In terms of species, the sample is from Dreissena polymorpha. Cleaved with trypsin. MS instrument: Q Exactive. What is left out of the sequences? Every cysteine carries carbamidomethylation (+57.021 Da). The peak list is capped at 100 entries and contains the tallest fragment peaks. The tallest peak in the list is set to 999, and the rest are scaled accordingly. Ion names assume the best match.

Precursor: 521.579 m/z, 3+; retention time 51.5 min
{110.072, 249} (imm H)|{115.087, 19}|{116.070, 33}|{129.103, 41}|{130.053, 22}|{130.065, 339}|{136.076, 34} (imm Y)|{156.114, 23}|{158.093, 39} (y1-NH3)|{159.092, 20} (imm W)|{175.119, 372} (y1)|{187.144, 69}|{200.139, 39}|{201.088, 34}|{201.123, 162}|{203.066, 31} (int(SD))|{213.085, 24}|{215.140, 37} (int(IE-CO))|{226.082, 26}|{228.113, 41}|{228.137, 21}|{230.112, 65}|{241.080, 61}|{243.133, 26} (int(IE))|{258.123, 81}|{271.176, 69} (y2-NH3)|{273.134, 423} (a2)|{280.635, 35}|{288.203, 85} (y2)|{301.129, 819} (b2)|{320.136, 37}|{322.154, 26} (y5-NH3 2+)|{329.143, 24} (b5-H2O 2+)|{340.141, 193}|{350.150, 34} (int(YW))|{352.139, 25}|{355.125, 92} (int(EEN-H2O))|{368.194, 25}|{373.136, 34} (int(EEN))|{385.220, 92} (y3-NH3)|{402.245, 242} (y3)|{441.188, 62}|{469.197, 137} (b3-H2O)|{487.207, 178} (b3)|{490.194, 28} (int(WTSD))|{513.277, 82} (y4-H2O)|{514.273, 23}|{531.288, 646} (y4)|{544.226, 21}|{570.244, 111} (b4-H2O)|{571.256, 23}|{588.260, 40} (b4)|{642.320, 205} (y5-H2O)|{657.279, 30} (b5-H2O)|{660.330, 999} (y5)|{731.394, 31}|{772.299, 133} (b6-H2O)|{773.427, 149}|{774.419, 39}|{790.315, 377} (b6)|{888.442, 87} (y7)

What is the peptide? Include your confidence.
HYWTSDIEENIR
Estimated confidence: 0.99
Other contenders: none

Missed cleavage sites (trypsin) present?
None present.

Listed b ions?
b2, b3, b4 and b6.